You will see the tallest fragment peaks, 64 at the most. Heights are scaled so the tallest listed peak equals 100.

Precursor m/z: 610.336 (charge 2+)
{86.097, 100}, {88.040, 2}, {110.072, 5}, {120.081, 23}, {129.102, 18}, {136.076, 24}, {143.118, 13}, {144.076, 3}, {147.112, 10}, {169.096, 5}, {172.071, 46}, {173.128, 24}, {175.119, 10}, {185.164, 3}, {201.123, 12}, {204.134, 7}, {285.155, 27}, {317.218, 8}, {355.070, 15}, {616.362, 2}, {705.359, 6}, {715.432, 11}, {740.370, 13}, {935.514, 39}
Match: NGLGYVDLALGK, probability 0.99
Modifications: none
Explained intensity: 70%
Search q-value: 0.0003
Species: Pseudomonas putida
Neutral mass: 1218.657 Da
Residues the ladder does not order: N1-G2, G4-Y5, D7-A9
Ion assignments: 86.097 immonium L/I; 172.071 b(2); 935.514 y(9); 285.155 b(3); 136.076 immonium Y; 129.102 y(1)-18; 715.432 y(7); 147.112 y(1); 317.218 y(3); 204.134 y(2); 144.076 a(2); 616.362 y(6); 88.040 immonium D

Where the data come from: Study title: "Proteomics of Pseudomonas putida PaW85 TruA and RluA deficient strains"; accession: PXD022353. The sample material stems from Pseudomonas putida KT2440. Protein digestion was performed with trypsin. Measurements were performed with LTQ Orbitrap XL as the instrument.